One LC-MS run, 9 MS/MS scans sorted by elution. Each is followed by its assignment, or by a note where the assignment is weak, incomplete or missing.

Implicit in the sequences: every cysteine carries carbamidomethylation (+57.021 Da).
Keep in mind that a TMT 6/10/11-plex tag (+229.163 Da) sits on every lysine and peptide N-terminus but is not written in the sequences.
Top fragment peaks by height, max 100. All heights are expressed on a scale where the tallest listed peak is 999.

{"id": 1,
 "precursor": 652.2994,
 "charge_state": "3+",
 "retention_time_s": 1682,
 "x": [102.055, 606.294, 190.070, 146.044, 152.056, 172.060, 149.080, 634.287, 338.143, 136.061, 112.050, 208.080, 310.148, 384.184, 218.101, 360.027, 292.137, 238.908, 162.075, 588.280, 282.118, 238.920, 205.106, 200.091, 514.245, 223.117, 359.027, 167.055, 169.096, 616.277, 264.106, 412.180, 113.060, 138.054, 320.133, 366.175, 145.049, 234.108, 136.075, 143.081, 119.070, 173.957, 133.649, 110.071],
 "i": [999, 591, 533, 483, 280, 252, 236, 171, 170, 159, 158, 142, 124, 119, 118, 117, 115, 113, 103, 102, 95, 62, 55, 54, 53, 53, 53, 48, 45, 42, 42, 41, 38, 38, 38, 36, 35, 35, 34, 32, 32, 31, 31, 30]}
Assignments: none made
First choice: no confident match

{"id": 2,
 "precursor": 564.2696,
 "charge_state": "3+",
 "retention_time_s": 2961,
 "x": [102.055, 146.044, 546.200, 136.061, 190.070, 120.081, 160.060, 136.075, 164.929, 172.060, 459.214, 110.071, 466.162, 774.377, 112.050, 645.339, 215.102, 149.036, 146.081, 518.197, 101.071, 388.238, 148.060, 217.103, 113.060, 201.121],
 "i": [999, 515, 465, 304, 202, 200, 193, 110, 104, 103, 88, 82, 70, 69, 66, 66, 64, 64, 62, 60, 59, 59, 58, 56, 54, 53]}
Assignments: imm. Q = 101.07 | imm. E = 102.06 | imm. Y = 136.08 | b_2+ = 388.24 | y_6++ = 459.21 | b_4+ = 645.34 | b_5+ = 774.38
First choice: SAQEEITEY(ph)RR
Confidence: fairly confident

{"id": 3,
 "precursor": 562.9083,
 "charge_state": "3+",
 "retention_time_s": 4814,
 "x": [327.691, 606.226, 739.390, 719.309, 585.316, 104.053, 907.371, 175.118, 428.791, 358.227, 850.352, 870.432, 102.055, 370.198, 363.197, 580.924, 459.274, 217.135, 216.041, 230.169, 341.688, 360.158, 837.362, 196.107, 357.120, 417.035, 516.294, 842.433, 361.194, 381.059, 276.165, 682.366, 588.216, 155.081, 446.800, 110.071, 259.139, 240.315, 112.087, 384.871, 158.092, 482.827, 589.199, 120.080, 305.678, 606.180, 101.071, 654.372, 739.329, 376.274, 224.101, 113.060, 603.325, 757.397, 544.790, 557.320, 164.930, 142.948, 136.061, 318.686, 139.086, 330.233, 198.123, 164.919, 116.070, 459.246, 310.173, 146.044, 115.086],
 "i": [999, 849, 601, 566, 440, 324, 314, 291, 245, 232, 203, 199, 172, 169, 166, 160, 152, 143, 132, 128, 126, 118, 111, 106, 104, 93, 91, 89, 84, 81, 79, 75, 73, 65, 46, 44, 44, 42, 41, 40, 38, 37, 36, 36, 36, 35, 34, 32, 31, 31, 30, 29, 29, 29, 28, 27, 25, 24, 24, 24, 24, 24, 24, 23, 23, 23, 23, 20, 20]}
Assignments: imm. Q = 101.07 | imm. M = 104.05 | imm. R-NH3 = 112.09 | internal PG = 155.08 | y_1-NH3+ = 158.09 | y_1+ = 175.12 | imm. Y(ph) = 216.04 | tag ion = 230.17 | y_2-NH3+ = 259.14 | y_2+ = 276.17 | a_1+ = 330.23 | internal IY(ph) = 357.12 | b_1+ = 358.23 | y_5++ = 360.16 | y_3+ = 363.20 | b_2+ = 459.27 | b_3+ = 516.29 | b_4-H3PO4+ = 585.32 | y_4-H2O+ = 588.22 | y_4-NH3+ = 589.20 | y_4+ = 606.23 | b_5-H3PO4+ = 682.37 | y_5+ = 719.31 | b_6-H3PO4+ = 739.39 | b_6+ = 837.36 | y_6+ = 850.35 | b_7-H3PO4+ = 870.43 | y_7+ = 907.37
First choice: QTGS(ph)PGMIY(ph)STR
Confidence: confident

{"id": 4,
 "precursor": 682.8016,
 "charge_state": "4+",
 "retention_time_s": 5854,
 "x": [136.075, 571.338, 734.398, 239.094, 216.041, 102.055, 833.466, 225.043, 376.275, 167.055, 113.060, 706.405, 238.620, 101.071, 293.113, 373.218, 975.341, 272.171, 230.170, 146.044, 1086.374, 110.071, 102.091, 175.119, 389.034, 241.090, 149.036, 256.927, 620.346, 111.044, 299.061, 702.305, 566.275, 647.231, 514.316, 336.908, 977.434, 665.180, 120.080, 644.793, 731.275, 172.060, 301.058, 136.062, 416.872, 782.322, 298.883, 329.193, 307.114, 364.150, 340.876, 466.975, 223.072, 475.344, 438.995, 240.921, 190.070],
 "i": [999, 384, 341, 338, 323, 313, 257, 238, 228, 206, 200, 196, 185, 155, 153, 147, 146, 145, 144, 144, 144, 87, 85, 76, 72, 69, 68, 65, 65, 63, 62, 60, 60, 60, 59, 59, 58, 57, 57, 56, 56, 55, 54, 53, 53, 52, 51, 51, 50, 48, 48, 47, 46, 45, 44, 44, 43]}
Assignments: imm. Q = 101.07 | imm. E = 102.06 | imm. Y = 136.08 | y_1+ = 175.12 | imm. Y(ph) = 216.04 | tag ion = 230.17 | y_2+ = 272.17 | internal YEA = 364.15 | y_3+ = 373.22 | b_3+ = 514.32 | b_4+ = 571.34 | a_5+ = 706.41 | y_5+ = 731.28 | b_5+ = 734.40 | b_6+ = 833.47 | y_7+ = 975.34 | y_8-NH3+ = 1086.37
First choice: VGQGYVYEAAQTEQDEY(ph)DTPR
Confidence: fairly confident

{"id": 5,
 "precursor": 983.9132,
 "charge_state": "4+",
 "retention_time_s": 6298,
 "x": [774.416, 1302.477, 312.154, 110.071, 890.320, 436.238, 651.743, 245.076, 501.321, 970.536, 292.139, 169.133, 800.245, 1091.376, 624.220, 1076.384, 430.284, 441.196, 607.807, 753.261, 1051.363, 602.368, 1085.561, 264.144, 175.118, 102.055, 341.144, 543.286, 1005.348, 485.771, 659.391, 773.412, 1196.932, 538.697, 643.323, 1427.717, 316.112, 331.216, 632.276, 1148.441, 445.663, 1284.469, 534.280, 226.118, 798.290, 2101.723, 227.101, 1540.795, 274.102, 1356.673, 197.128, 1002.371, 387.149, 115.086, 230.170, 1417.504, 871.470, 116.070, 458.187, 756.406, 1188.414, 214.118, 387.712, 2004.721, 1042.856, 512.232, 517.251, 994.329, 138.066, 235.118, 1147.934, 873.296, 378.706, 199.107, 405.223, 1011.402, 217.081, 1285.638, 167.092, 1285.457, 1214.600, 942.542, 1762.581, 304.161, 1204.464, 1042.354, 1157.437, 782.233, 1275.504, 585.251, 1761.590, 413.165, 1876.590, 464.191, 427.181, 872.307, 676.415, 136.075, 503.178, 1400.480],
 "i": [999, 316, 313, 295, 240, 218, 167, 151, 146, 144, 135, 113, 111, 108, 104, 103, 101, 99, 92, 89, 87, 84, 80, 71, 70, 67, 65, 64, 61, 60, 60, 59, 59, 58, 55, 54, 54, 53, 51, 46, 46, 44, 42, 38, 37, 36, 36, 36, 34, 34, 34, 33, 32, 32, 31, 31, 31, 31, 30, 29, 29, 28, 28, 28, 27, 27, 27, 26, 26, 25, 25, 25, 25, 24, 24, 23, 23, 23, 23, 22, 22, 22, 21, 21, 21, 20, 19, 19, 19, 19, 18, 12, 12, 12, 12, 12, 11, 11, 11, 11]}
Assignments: imm. E = 102.06 | imm. H = 110.07 | imm. Y = 136.08 | internal PV-CO = 169.13 | y_1+ = 175.12 | internal PV = 197.13 | internal PE-CO = 199.11 | internal AAA = 214.12 | internal DE-CO = 217.08 | internal PQ = 226.12 | internal PE = 227.10 | tag ion = 230.17 | internal HP = 235.12 | internal DE = 245.08 | internal TGD = 274.10 | internal PGH = 292.14 | y_2+ = 304.16 | internal DPV = 312.15 | internal DEA = 316.11 | b_1+ = 331.22 | internal PQD = 341.14 | internal DEAA = 387.15 | internal LPGH = 405.22 | internal DPEA = 413.17 | internal DPVD = 427.18 | b_2+ = 430.28 | internal PVDE = 441.20 | y_6++ = 445.66 | y_3+ = 464.19 | b_3+ = 501.32 | y_7++ = 503.18 | internal PVDEA = 512.23 | internal PGHPQ = 517.25 | y_8++ = 538.70 | b_4+ = 602.37 | y_4+ = 624.22 | internal PGHPQD = 632.28 | y_10++ = 651.74 | b_5+ = 659.39 | y_5+ = 753.26 | b_6-H2O+ = 756.41 | b_6+ = 774.42 | y_19+++ = 798.29 | internal PQDT(ph)YD = 800.25 | b_7+ = 871.47 | y_6-H2O+ = 872.31 | y_6-NH3+ = 873.30 | y_6+ = 890.32 | a_8+ = 942.54 | b_8+ = 970.54 | y_15-NH3++ = 994.33 | y_16-H3PO4++ = 1002.37 | y_7+ = 1005.35 | y_16-H2O++ = 1042.35 | y_16-NH3++ = 1042.86 | y_16++ = 1051.36 | y_8+ = 1076.38 | b_9+ = 1085.56 | y_19-H3PO4++ = 1147.93 | y_19-H3PO4++ iso1 = 1148.44 | y_19++ = 1196.93 | b_10+ = 1214.60 | y_10-H2O+ = 1284.47 | y_10-NH3+ = 1285.46 | b_11+ = 1285.64 | y_10+ = 1302.48 | b_12+ = 1356.67 | y_11-NH3+ = 1400.48 | y_11+ = 1417.50 | b_13+ = 1427.72 | b_14+ = 1540.80 | y_13+ = 1761.59 | y_13+ iso1 = 1762.58 | y_16+ = 2101.72
First choice: TVATGDPVDEAAALPGHPQDT(ph)YDPEADHECCER
Confidence: tentative
Other possibilities: TVATGDPVDEAAALPGHPQDTY(ph)DPEADHECCER (tentative)
Too few site-determining ions to place the modification firmly.

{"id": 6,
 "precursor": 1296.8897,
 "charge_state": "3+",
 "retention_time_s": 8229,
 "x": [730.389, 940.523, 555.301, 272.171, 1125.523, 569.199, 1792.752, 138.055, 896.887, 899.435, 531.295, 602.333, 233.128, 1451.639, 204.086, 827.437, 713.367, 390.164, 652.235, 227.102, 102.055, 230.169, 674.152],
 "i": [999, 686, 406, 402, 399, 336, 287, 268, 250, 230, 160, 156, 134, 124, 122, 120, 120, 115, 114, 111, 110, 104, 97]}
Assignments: imm. E = 102.06 | internal EP = 227.10 | tag ion = 230.17 | y_2+ = 272.17 | internal PYE = 390.16 | b_3+ = 531.30 | y_4+ = 555.30 | internal PLY(ph)D = 569.20 | b_4+ = 602.33 | y_6+ = 713.37 | b_5+ = 730.39 | b_6+ = 827.44 | y_17-H3PO4++ = 896.89 | y_8+ = 899.44 | b_7+ = 940.52 | y_10+ = 1125.52 | y_14-H3PO4+ = 1451.64 | y_17-H3PO4+ = 1792.75
First choice: ETAAQPLPLY(ph)DTPYEPEDEGAS(ph)PEGEGTPWPR
Confidence: tentative
Other possibilities: ETAAQPLPLYDT(ph)PYEPEDEGAS(ph)PEGEGTPWPR (doubtful); ETAAQPLPLYDTPY(ph)EPEDEGAS(ph)PEGEGTPWPR (doubtful)
Too few site-determining ions to place the modification firmly.

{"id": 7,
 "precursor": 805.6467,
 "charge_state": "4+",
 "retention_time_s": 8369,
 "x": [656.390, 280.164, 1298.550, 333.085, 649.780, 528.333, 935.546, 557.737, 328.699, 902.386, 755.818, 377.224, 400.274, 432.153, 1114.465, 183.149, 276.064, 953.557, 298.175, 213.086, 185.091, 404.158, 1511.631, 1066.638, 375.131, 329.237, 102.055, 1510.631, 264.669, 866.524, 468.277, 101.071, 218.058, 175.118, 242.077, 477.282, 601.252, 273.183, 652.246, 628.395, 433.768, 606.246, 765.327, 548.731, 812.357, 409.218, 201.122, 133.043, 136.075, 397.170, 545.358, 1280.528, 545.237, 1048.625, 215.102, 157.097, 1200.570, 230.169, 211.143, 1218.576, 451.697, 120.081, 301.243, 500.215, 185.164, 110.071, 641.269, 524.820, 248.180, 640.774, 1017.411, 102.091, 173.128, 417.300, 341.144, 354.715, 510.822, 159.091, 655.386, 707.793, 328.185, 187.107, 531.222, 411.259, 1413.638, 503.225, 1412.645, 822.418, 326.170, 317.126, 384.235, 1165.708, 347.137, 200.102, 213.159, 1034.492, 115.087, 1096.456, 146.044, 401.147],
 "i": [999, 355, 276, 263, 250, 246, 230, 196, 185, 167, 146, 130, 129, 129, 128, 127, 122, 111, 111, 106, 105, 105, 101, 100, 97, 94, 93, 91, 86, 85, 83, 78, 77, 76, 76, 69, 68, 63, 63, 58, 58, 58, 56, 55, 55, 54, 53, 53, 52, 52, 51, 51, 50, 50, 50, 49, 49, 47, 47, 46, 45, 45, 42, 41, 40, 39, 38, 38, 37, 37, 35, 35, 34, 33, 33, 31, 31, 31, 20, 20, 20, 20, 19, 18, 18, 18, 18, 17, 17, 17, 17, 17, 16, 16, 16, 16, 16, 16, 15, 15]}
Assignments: imm. Q = 101.07 | imm. H = 110.07 | imm. F = 120.08 | imm. C(cam) = 133.04 | imm. Y = 136.08 | internal VG = 157.10 | internal LS-CO = 173.13 | y_1+ = 175.12 | internal PL-CO = 183.15 | internal PS = 185.09 | internal LV-CO = 185.16 | internal DV-CO = 187.11 | internal AQ = 200.10 | internal LS = 201.12 | internal PL = 211.14 | internal PD = 213.09 | internal LV = 213.16 | internal DV = 215.10 | internal GC = 218.06 | tag ion = 230.17 | internal CD = 276.06 | internal PLS-H2O = 280.16 | internal PLS = 298.18 | a_1+ = 301.24 | internal VGC = 317.13 | internal LPD = 326.17 | internal DVL = 328.19 | b_1+ = 329.24 | internal GCD = 333.09 | internal CDV = 375.13 | internal PDPS = 397.17 | b_2+ = 400.27 | y_3+ = 409.22 | internal PLSL = 411.26 | internal VGCD = 432.15 | y_6++ = 451.70 | b_3+ = 528.33 | y_8-H2O++ = 548.73 | y_8++ = 557.74 | y_9++ = 601.25 | a_4+ = 628.40 | y_10-H2O++ = 640.77 | y_10-NH3++ = 641.27 | y_10++ = 649.78 | y_4+ = 652.25 | b_4+ = 656.39 | y_12++ = 755.82 | y_5+ = 765.33 | y_13++ = 812.36 | b_6+ = 866.52 | y_6+ = 902.39 | b_7-H2O+ = 935.55 | b_7+ = 953.56 | y_7+ = 1017.41 | b_8-H2O+ = 1048.63 | b_8+ = 1066.64 | y_8-H2O+ = 1096.46 | y_8+ = 1114.47 | b_9+ = 1165.71 | y_10-H2O+ = 1280.53 | y_10+ = 1298.55 | y_12+ = 1510.63 | y_12+ iso1 = 1511.63
First choice: VAQQPLSLVGCDVLPDPSPDHLY(ph)SFR
Confidence: confident

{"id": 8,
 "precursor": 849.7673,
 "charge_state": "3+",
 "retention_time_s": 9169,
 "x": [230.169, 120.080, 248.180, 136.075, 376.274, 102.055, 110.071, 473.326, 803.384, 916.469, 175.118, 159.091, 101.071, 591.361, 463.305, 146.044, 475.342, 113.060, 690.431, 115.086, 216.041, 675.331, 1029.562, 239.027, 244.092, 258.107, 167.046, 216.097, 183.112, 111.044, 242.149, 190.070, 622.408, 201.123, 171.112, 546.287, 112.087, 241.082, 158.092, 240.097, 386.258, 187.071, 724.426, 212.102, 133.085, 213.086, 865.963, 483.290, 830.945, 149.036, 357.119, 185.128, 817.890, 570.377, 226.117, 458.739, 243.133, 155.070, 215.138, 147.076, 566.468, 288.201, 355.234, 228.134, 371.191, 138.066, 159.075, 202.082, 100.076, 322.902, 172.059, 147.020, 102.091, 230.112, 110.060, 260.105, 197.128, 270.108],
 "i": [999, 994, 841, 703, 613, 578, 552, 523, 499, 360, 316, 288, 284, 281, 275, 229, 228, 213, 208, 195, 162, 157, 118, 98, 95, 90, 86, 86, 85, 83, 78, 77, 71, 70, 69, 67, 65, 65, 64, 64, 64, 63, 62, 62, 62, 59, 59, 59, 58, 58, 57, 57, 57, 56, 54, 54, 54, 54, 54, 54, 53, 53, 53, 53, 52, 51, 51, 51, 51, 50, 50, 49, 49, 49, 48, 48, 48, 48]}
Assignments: imm. Q = 101.07 | imm. E = 102.06 | imm. Y = 136.08 | imm. Y(ph) = 216.04 | tag ion = 230.17 | internal QII = 355.23 | internal EQI = 371.19 | y_1+ = 376.27 | y_2+ = 463.31 | internal QIIQ = 483.29 | b_3+ = 546.29 | y_3+ = 591.36 | b_4+ = 675.33 | y_4+ = 690.43 | b_5+ = 803.38 | b_6+ = 916.47 | b_7+ = 1029.56
First choice: NMAEQIIQEIY(ph)SQVQSK
Confidence: leaning
Other possibilities: NMAEQIIQEIYS(ph)QVQSK (doubtful)
Too few site-determining ions to place the modification firmly.

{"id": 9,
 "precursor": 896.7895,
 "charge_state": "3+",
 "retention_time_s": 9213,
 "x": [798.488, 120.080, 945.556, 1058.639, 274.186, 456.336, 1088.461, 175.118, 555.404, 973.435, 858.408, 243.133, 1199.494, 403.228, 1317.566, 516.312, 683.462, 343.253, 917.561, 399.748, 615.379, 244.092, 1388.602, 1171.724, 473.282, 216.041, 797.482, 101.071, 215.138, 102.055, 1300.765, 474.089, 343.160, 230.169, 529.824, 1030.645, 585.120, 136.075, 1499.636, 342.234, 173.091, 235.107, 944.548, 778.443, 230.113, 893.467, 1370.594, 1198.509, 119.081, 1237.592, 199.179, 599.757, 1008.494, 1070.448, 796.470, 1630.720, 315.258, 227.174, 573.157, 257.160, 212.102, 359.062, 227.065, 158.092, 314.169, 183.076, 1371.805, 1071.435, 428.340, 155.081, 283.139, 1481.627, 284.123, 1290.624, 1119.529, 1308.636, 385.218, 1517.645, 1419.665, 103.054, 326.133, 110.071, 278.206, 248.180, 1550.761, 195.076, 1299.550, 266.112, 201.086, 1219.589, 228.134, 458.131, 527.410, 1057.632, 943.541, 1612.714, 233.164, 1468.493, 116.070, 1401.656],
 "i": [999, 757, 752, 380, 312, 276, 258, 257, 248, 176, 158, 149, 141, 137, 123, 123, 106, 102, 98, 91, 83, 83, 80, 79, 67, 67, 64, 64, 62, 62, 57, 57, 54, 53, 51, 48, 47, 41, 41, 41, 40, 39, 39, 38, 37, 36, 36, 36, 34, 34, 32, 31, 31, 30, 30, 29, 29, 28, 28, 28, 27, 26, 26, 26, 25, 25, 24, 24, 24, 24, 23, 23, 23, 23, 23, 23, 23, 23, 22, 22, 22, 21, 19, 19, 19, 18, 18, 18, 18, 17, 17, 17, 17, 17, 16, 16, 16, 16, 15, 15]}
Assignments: imm. Q = 101.07 | imm. E = 102.06 | imm. F = 120.08 | imm. Y = 136.08 | internal AT-H2O = 155.08 | y_1-NH3+ = 158.09 | internal AT = 173.09 | y_1+ = 175.12 | internal EA-H2O = 183.08 | internal IL-CO = 199.18 | internal EA = 201.09 | internal TQ-H2O = 212.10 | internal LE-CO = 215.14 | imm. Y(ph) = 216.04 | internal IL = 227.17 | internal VQ = 228.13 | internal TQ = 230.11 | tag ion = 230.17 | internal LE = 243.13 | internal QD = 244.09 | y_2-NH3+ = 257.16 | y_2+ = 274.19 | internal LEA = 314.17 | a_1+ = 315.26 | internal VQD = 343.16 | b_1+ = 343.25 | internal DY(ph) = 359.06 | y_3-H2O+ = 385.22 | y_3+ = 403.23 | a_2+ = 428.34 | b_2+ = 456.34 | internal DY(ph)V = 458.13 | internal DDY(ph) = 474.09 | y_4+ = 516.31 | a_3+ = 527.41 | b_3+ = 555.40 | internal DDY(ph)V = 573.16 | y_9-H2O++ = 599.76 | y_5+ = 615.38 | b_4+ = 683.46 | b_5+ = 798.49 | y_6+ = 858.41 | a_6+ = 917.56 | b_6+ = 945.56 | y_7+ = 973.44 | a_7+ = 1030.65 | b_7+ = 1058.64 | y_8-H2O+ = 1070.45 | y_8-NH3+ = 1071.44 | y_8+ = 1088.46 | b_8+ = 1171.72 | y_9-H2O+ = 1198.51 | y_9-NH3+ = 1199.49 | y_10-H2O+ = 1299.55 | b_9+ = 1300.77 | y_10+ = 1317.57 | y_11-H2O+ = 1370.59 | b_10+ = 1371.81 | y_11+ = 1388.60 | y_12-H2O+ = 1499.64 | y_12+ = 1517.65 | y_13-H2O+ = 1612.71 | y_13+ = 1630.72
First choice: LIVQDFILEATQDDY(ph)VLEVR
Confidence: confident

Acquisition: Sample from Mus musculus. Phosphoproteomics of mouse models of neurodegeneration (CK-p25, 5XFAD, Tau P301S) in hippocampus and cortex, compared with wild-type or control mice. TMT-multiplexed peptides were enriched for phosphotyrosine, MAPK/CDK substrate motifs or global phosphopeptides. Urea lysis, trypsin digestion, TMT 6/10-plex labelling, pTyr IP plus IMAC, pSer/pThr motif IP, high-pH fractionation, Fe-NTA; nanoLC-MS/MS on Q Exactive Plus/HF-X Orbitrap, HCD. Conditions of this sample: method: TMT labelled, phosphopeptide enrichment, LC-MS/MS; extract: phosphotyrosine enrichment. Protease used: trypsin. MS/MS fragmentation: HCD.